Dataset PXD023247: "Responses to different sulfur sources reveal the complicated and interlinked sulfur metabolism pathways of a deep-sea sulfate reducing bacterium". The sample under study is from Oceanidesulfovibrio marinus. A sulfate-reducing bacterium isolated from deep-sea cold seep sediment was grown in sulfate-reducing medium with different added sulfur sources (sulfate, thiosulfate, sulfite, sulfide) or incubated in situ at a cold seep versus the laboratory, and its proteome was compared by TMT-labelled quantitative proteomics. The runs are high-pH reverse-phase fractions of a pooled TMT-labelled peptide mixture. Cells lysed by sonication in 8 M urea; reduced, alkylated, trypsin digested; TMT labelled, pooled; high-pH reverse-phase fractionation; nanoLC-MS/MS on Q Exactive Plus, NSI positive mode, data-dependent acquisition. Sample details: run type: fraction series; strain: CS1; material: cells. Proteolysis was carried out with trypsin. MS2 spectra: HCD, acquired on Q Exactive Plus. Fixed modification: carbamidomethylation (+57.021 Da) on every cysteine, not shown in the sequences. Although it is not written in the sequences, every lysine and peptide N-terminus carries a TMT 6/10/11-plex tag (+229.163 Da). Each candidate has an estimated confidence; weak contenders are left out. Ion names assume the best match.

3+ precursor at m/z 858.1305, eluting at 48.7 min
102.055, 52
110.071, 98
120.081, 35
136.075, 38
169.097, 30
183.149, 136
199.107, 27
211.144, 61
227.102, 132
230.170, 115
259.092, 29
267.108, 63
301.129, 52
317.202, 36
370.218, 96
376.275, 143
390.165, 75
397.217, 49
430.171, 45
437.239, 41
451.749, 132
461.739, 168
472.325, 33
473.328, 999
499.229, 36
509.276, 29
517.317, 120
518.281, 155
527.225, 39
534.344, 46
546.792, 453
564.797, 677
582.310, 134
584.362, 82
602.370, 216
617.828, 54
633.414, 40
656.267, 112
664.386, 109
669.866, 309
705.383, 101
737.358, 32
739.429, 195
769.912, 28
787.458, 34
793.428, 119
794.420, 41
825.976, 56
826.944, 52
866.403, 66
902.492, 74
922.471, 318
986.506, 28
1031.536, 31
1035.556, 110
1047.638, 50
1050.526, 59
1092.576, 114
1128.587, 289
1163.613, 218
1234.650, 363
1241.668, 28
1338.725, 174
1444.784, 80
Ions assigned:
102.055  imm. E
110.071  imm. H
120.081  imm. F
136.075  imm. Y
169.097  internal AP
183.149  internal PL-CO
199.107  internal PE-CO
211.144  internal PL
227.102  internal PE
230.170  whole tag
259.092  internal EE
267.108  internal HE
301.129  internal YH
317.202  b1
370.218  y4^2
376.275  y1
390.165  internal PEY
430.171  internal EYH
437.239  internal PLPE
451.749  y5^2
473.328  y2
517.317  b3
527.225  internal PEYH
564.797  y7^2
584.362  y3-H2O
602.370  y3
656.267  internal PEYHE
664.386  b4
669.866  y9^2
705.383  y10^2
737.358  internal PLPEYH
739.429  y4
793.428  b5
902.492  y5
922.471  b6
1031.536  y6
1035.556  b7
1050.526  b17^2
1092.576  b8
1128.587  y7
1163.613  b9
1234.650  b10
1241.668  y8
1338.725  y9
1444.784  b12
Suggested sequence: SSIFEELGAAPLPEYHEPK (high)
Molecular formula: C113[13C]8H184N24[15N]2O35 | Calculated monoisotopic mass: 2571.3626 Da | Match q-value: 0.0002 | Neutral mass: 2571.370 Da | Residues whose order the peaks leave open: S2-I3